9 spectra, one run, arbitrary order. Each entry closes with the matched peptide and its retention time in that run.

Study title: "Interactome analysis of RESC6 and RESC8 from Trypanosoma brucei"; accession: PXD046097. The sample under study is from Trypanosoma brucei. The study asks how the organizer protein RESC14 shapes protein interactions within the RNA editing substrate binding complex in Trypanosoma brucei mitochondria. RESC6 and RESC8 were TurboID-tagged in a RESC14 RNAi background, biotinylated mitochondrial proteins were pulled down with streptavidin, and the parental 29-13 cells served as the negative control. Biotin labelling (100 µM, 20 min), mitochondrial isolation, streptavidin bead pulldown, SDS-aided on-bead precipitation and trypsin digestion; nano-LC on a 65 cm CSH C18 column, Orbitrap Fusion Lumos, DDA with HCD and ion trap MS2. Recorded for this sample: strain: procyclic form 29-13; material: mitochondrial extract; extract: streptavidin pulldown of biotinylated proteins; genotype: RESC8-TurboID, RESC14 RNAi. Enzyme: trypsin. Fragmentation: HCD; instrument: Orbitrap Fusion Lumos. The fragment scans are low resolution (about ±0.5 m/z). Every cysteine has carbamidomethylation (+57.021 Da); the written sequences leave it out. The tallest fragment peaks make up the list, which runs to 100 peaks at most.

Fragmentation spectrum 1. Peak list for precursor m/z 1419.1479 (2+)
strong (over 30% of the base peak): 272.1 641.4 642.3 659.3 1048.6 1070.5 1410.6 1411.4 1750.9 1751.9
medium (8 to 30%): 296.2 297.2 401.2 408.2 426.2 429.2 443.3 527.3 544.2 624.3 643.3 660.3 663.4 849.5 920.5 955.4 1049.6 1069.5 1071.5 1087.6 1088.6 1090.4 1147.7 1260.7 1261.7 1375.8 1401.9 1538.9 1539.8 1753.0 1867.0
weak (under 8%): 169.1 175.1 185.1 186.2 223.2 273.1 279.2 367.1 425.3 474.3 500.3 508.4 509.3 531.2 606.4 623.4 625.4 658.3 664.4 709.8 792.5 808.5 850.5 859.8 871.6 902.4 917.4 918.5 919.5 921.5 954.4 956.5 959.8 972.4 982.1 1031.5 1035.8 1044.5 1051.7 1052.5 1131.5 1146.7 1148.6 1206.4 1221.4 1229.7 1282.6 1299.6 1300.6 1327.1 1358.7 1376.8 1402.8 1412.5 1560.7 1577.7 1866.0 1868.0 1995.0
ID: QGKETDPSEDPDYDLVQAGEYVEPR - confident, 99%
Marked peaks: b2-NH3+ at 169.1 | y1+ at 175.1 | b2+ at 186.2 | y2+ at 272.1 | b3-H2O+ at 296.2 | b3-NH3+ at 297.2 | y3+ at 401.2 | b4-H2O+ at 425.3 | b4-NH3+ at 426.2 | b4+ at 443.3 | y4+ at 500.3 | b5-NH3+ at 527.3 | b5+ at 544.2 | b6-H2O+ at 641.4 | b6-NH3+ at 642.3 | b6-NH3+ 13C at 643.3 | b6+ at 659.3 | b6+ 13C at 660.3 | y5+ at 663.4 | y5+ 13C at 664.4 | y6+ at 792.5 | y7+ at 849.5 | y7+ 13C at 850.5 | y8-H2O+ at 902.4 | y8+ at 920.5 | y8+ 13C at 921.5 | b9-H2O+ at 954.4 | b9-NH3+ at 955.4 | b9-NH3+ 13C at 956.5 | b9+ at 972.4 | y9-NH3+ at 1031.5 | y9+ at 1048.6 | y9+ 13C at 1049.6 | b10-H2O+ at 1069.5 | b10-NH3+ at 1070.5 | b10-NH3+ 13C at 1071.5 | b10+ at 1087.6 | b10+ 13C at 1088.6 | y19++ at 1090.4 | y10+ at 1147.7 | y10+ 13C at 1148.6 | y11+ at 1260.7 | y11+ 13C at 1261.7 | b12-NH3+ at 1282.6 | b12+ at 1299.6 | b12+ 13C at 1300.6 | y12-NH3+ at 1358.7 | y12+ at 1375.8 | y12+ 13C at 1376.8 | prec-H2O++ at 1410.6 | y13+ at 1538.9 | y13+ 13C at 1539.8 | b14-NH3+ at 1560.7 | b14+ at 1577.7 | y15+ at 1750.9 | y15+ 13C at 1751.9 | y16+ at 1866.0 | y16+ 13C at 1867.0 | y17+ at 1995.0
Eluted at 49.8 min

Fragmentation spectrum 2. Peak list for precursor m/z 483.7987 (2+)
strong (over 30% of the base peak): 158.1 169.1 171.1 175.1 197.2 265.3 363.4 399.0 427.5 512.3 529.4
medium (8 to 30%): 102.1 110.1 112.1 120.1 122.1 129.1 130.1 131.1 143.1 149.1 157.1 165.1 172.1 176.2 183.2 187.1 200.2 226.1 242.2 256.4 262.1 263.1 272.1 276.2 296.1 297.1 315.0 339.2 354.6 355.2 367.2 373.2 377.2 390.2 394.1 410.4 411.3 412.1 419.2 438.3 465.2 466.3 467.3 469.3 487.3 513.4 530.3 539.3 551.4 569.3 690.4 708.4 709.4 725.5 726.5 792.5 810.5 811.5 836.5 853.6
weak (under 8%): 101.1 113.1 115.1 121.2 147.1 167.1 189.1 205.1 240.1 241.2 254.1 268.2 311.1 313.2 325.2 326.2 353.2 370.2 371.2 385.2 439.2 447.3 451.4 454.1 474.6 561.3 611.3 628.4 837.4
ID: LGAPVPTRR - confident, 99%
Marked peaks: a2+ at 143.1 | y1-H2O+ at 157.1 | y1-NH3+ at 158.1 | b2+ at 171.1 | y1+ at 175.1 | b3+ at 242.2 | y4++ at 265.3 | y2-H2O+ at 313.2 | b4+ at 339.2 | y6++ at 363.4 | y7++ at 399.0 | y8++ at 427.5 | b5+ at 438.3 | y4-NH3+ at 512.3 | y4-NH3+ 13C at 513.4 | y4+ at 529.4 | y4+ 13C at 530.3 | y5-NH3+ at 611.3 | y5+ at 628.4 | y6-NH3+ at 708.4 | y6-NH3+ 13C at 709.4 | y6+ at 725.5 | y6+ 13C at 726.5 | b8+ at 792.5 | y8-NH3+ at 836.5 | y8-NH3+ 13C at 837.4 | y8+ at 853.6
Eluted at 25.2 min

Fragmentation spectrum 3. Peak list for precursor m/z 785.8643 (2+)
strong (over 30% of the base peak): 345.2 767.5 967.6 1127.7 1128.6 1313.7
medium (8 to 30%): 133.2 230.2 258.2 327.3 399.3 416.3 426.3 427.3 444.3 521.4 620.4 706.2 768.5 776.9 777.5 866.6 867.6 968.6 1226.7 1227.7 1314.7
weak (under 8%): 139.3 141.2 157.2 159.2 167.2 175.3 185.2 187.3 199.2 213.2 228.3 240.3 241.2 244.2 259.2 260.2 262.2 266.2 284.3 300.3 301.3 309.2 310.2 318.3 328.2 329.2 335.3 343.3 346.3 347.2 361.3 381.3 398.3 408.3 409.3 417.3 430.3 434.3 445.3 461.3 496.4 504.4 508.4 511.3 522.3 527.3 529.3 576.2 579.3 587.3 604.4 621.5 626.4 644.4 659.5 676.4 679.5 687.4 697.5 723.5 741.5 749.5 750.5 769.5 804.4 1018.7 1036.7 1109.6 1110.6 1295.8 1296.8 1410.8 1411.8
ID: CPSVCTVFVSVCR - confident, 99%
Marked peaks: a1+ at 133.2 | y1-H2O+ at 157.2 | y1+ at 175.3 | a2+ at 230.2 | b2-H2O+ at 240.3 | b2+ at 258.2 | y2-NH3+ at 318.3 | b3-H2O+ at 327.3 | y2+ at 335.3 | b3+ at 345.2 | a4+ or y3-H2O+ at 416.3 | b4-H2O+ at 426.3 | y3+ at 434.3 | b4+ at 444.3 | b4+ 13C at 445.3 | y4-NH3+ at 504.4 | y4+ at 521.4 | y4+ 13C at 522.3 | b5+ at 604.4 | y5+ at 620.4 | y5+ 13C at 621.5 | b6-H2O+ at 687.4 | y12++ at 706.2 | y6-H2O+ at 749.5 | y6-NH3+ at 750.5 | y6+ at 767.5 | y6+ 13C at 768.5 | prec-H2O++ at 776.9 | b7+ at 804.4 | y7+ at 866.6 | y7+ 13C at 867.6 | y8+ at 967.6 | y8+ 13C at 968.6 | y9+ at 1127.7 | y9+ 13C at 1128.6 | y10+ at 1226.7 | y10+ 13C at 1227.7 | y11-H2O+ at 1295.8 | y11+ at 1313.7 | y11+ 13C at 1314.7 | y12+ at 1410.8 | y12+ 13C at 1411.8
Eluted at 50.5 min

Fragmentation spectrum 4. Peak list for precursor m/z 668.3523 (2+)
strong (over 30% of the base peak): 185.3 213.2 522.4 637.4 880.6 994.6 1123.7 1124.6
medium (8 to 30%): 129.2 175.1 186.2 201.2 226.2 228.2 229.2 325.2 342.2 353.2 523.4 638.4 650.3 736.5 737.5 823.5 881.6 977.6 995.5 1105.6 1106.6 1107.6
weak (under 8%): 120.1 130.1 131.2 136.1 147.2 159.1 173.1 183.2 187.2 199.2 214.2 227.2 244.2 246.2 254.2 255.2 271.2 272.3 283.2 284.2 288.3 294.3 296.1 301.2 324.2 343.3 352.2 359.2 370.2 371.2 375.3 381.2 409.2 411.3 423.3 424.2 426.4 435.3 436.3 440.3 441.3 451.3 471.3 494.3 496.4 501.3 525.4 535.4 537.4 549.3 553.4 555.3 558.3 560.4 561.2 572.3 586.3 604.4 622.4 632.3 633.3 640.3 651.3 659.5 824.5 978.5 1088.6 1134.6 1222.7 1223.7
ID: LVENGSVDSFLR - confident, 99%
Marked peaks: F immonium at 120.1 | y1+ at 175.1 | a2+ at 185.3 | b2+ at 213.2 | y2+ at 288.3 | b3-H2O+ at 324.2 | b3-NH3+ at 325.2 | b3+ at 342.2 | y3+ at 435.3 | b5-NH3+ at 496.4 | y4+ at 522.4 | y4+ 13C at 523.4 | y5+ at 637.4 | y5+ 13C at 638.4 | y6+ at 736.5 | y6+ 13C at 737.5 | y7+ at 823.5 | y7+ 13C at 824.5 | y8+ at 880.6 | y8+ 13C at 881.6 | y9-NH3+ at 977.6 | y9-NH3+ 13C at 978.5 | y9+ at 994.6 | y9+ 13C at 995.5 | y10-H2O+ at 1105.6 | y10-NH3+ at 1106.6 | y10-NH3+ 13C at 1107.6 | y10+ at 1123.7 | y10+ 13C at 1124.6 | y11+ at 1222.7 | y11+ 13C at 1223.7
Eluted at 49.4 min

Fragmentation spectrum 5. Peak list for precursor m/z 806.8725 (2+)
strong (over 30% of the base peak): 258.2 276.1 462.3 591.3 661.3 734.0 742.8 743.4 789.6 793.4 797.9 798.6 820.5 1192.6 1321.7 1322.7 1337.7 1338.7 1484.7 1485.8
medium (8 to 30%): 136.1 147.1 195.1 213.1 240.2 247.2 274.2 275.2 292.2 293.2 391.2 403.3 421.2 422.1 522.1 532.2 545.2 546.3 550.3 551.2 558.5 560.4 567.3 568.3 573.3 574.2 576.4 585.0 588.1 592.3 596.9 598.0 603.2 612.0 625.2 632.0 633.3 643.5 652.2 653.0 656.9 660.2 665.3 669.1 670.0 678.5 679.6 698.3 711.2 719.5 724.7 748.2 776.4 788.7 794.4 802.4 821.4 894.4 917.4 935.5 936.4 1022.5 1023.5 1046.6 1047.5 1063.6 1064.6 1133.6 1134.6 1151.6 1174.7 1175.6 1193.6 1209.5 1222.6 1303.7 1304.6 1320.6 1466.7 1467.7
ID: KYEEQDTKEADEK - confident, 99%
Marked peaks: Y immonium at 136.1 | y1+ at 147.1 | y2-H2O+ at 258.2 | b2-H2O+ at 274.2 | y2+ at 276.1 | b2+ at 292.2 | y3+ at 391.2 | b3-H2O+ at 403.3 | b3+ at 421.2 | y4+ at 462.3 | b4+ at 550.3 | b4+ 13C at 551.2 | y5-H2O+ at 573.3 | y5+ at 591.3 | y5+ 13C at 592.3 | y10++ at 596.9 | b5-NH3+ or y11++ at 661.3 | b5+ at 678.5 | y6+ at 719.5 | b12++ or y12-H2O++ at 734.0 | y12++ at 742.8 | b6-NH3+ at 776.4 | b6+ at 793.4 | b6+ 13C at 794.4 | prec-H2O++ at 797.9 | y7-H2O+ at 802.4 | y7+ at 820.5 | y7+ 13C at 821.4 | b7+ at 894.4 | y8-H2O+ at 917.4 | y8+ at 935.5 | y8+ 13C at 936.4 | b8+ at 1022.5 | b8+ 13C at 1023.5 | y9-NH3+ at 1046.6 | y9-NH3+ 13C at 1047.5 | y9+ at 1063.6 | y9+ 13C at 1064.6 | b9-H2O+ at 1133.6 | b9+ at 1151.6 | y10+ at 1192.6 | y10+ 13C at 1193.6 | b10+ at 1222.6 | b11-NH3+ at 1320.6 | y11+ at 1321.7 | y11+ 13C at 1322.7 | b11+ at 1337.7 | b11+ 13C at 1338.7 | b12+ at 1466.7 | b12+ 13C at 1467.7 | y12+ at 1484.7 | y12+ 13C at 1485.8
Eluted at 17.4 min

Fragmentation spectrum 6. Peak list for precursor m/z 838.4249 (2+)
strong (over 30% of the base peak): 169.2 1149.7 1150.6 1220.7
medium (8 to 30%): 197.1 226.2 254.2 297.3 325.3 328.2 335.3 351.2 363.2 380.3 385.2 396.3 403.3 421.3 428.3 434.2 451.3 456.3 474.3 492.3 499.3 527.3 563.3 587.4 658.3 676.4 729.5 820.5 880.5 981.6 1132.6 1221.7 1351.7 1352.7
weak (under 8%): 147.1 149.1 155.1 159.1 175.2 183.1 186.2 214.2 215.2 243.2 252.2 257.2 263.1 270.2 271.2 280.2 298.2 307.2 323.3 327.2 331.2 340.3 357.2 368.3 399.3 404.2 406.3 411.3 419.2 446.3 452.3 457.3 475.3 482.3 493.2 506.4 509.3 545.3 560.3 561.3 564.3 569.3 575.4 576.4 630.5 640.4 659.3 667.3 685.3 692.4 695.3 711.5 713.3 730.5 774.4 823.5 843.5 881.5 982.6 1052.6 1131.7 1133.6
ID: AGPVMAPATGFIAANCK - confident, 99%
Marked peaks: y1+ at 147.1 | b3+ at 226.2 | a4+ at 297.3 | b4+ at 325.3 | y3-H2O+ at 403.3 | y3+ at 421.3 | a5+ at 428.3 | b5+ at 456.3 | b5+ 13C at 457.3 | y4-H2O+ at 474.3 | y4+ at 492.3 | y4+ 13C at 493.2 | a6+ at 499.3 | b6-H2O+ at 509.3 | b6+ at 527.3 | y5-H2O+ at 545.3 | y5+ at 563.3 | y5+ 13C at 564.3 | y11++ at 575.4 | y6-H2O+ at 658.3 | y6+ at 676.4 | y15++ at 774.4 | y7+ at 823.5 | y8+ at 880.5 | y8+ 13C at 881.5 | y9+ at 981.6 | y10+ at 1052.6 | y11-H2O+ at 1131.7 | y11-NH3+ at 1132.6 | y11-NH3+ 13C at 1133.6 | y11+ at 1149.7 | y11+ 13C at 1150.6 | y12+ at 1220.7 | y12+ 13C at 1221.7 | y13+ at 1351.7
Eluted at 49.5 min

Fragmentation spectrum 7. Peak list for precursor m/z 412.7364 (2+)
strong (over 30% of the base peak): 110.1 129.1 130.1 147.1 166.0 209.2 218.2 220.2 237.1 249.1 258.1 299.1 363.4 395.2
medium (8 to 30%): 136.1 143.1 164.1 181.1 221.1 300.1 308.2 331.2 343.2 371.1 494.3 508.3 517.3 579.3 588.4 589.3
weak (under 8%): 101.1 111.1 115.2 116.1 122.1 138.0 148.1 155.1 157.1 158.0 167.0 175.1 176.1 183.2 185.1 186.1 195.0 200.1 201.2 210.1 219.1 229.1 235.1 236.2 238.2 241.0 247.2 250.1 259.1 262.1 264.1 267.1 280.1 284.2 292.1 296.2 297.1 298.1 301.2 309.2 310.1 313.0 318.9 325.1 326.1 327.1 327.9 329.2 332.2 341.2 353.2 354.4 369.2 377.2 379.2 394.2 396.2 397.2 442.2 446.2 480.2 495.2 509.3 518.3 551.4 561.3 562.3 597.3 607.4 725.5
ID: VHAADLAK - confident, 99%
Marked peaks: H immonium at 110.1 | y1-H2O+ at 129.1 | y1+ at 147.1 | y2-H2O+ at 200.1 | y2-NH3+ at 201.2 | a2+ at 209.2 | y2+ at 218.2 | b2+ at 237.1 | b3+ at 308.2 | y3+ at 331.2 | y7++ at 363.4 | b4+ at 379.2 | y4+ at 446.2 | b5+ at 494.3 | b5+ 13C at 495.2 | y5+ at 517.3 | y5+ 13C at 518.3 | a6+ at 579.3 | y6+ at 588.4 | b6+ at 607.4 | y7+ at 725.5
Eluted at 21.5 min

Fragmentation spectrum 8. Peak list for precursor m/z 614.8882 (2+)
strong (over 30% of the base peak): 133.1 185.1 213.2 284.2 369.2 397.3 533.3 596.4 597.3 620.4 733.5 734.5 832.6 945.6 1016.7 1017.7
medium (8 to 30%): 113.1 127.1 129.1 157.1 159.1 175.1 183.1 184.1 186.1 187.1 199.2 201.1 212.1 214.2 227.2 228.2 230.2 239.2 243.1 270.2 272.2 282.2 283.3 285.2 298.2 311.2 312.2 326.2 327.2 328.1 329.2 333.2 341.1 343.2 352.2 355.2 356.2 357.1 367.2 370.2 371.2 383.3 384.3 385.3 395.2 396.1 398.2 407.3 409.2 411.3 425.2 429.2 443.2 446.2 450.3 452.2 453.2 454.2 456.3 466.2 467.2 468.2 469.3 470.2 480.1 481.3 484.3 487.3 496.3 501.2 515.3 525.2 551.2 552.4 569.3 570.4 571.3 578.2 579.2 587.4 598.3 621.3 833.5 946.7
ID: VLALVLSSLTGR - confident, 99%
Marked peaks: y1-H2O+ at 157.1 | y1+ at 175.1 | a2+ at 185.1 | b2+ at 213.2 | b3+ at 284.2 | y3+ at 333.2 | b4+ at 397.3 | y4+ at 446.2 | b5+ at 496.3 | y5+ at 533.3 | y6+ at 620.4 | y6+ 13C at 621.3 | y7+ at 733.5 | y7+ 13C at 734.5 | y8+ at 832.6 | y8+ 13C at 833.5 | y9+ at 945.6 | y9+ 13C at 946.7 | y10+ at 1016.7 | y10+ 13C at 1017.7
Eluted at 65.8 min

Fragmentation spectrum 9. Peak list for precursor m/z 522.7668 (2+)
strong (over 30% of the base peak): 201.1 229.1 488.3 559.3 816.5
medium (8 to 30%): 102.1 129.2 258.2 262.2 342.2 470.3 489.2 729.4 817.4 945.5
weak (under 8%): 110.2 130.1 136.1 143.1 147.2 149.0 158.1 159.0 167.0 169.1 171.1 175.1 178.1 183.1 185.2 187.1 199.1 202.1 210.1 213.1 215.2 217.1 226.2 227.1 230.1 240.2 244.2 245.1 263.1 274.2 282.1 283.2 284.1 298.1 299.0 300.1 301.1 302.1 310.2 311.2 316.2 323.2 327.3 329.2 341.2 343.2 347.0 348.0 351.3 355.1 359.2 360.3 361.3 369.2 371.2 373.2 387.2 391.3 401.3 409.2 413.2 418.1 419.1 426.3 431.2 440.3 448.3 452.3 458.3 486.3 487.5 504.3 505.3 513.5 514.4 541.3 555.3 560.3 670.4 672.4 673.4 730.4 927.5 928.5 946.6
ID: VESGLAPEDK - confident, 99%
Marked peaks: y1-H2O+ at 129.2 | y1+ at 147.2 | a2+ at 201.1 | b2+ at 229.1 | y2-H2O+ at 244.2 | y2+ at 262.2 | b3+ at 316.2 | b4-H2O+ at 355.1 | y3+ at 391.3 | y4-H2O+ at 470.3 | b5+ at 486.3 | y4+ at 488.3 | y4+ 13C at 489.2 | y5-H2O+ at 541.3 | y5+ at 559.3 | y5+ 13C at 560.3 | y6+ at 672.4 | y6+ 13C at 673.4 | y7+ at 729.4 | y7+ 13C at 730.4 | y8+ at 816.5 | y8+ 13C at 817.4 | y9-H2O+ at 927.5 | y9+ at 945.5 | y9+ 13C at 946.6
Eluted at 24.9 min